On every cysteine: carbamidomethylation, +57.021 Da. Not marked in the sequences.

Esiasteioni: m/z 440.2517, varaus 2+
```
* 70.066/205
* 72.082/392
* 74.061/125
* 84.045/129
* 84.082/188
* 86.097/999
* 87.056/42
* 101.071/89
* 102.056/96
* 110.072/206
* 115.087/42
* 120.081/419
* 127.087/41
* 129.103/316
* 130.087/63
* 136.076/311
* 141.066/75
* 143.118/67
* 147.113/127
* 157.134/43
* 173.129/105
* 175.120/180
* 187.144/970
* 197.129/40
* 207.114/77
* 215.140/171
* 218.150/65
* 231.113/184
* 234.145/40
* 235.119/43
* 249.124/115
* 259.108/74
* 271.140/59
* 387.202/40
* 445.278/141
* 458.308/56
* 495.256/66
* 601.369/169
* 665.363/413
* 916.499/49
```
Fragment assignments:
y1+ +K	147.113
y2+ +S	234.145
y4+ +FN	495.256
y6+ +GL	665.363
b2+ +TI	215.140
y1-H2O+	129.103
y1-NH3+	130.087
b2-H2O+	197.129
a1+	74.061
a2+	187.144
immonium K-NH3	84.082
immonium L/I	86.097
immonium N	87.056
immonium F	120.081
Best candidate: TIGLFNSK
Confidence: 98%
Modified residues: none; Calculated mass: 878.4862 Da; Mass error: +3.0 ppm; Bonds covered: 4 of 7; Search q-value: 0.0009; Measured neutral mass: 878.489 Da

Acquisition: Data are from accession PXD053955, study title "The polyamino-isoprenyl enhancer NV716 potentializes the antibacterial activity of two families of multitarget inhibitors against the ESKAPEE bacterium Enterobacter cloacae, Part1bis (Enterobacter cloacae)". The sample is from Enterobacter cloacae. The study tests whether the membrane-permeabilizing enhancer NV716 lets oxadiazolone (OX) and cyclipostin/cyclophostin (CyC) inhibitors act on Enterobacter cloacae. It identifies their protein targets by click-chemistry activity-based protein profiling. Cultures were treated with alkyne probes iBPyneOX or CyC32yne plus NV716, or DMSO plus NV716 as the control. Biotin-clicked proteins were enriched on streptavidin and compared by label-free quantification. The sample: strain: ATCC 23355; material: cell lysate; extract: streptavidin enrichment of click-labelled proteins. Digestion was done with trypsin. The instrument in this experiment was Q Exactive Plus. Processing: isotope clusters collapsed and converted to charge 1; other peaks left as measured.